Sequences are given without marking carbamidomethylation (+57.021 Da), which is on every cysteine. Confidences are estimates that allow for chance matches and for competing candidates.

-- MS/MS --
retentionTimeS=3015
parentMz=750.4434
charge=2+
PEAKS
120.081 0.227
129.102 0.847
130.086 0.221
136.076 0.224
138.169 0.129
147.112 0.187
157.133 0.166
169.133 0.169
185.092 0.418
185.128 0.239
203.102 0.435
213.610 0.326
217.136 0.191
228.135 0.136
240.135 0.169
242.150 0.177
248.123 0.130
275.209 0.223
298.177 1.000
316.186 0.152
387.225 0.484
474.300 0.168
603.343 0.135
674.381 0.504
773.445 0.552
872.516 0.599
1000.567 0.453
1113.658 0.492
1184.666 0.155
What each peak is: 147.112 [y1] | 275.209 [y2] | 474.300 [y4] | 603.343 [y5] | 674.381 [y6] | 773.445 [y7] | 872.516 [y8] | 1000.567 [y9] | 1113.658 [y10] | 203.102 [b2] | 316.186 [b3] | 387.225 [b4] | 129.102 [y1-18] | 130.086 [y1-17] | 185.092 [b2-18] | 298.177 [b3-18] | 157.133 [internal LA-28] | 185.128 [internal LA] | 228.135 [internal QV] | 242.150 [internal LQ]
Call: TTLALQVVAEAQKK
P(correct): 0.99
Modified residues: none
Matched intensity: 82%
Bond coverage: 11 of 13
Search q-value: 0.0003

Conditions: The sample was taken from Hyphomicrobium sp. MC8b. Recorded for this sample: strain: MC8b; material: cells; medium: mineral minimal medium; time: exponential phase; genome: PRJEB40967. Proteins were subjected to digestion with trypsin. Spectra from Q Exactive HF.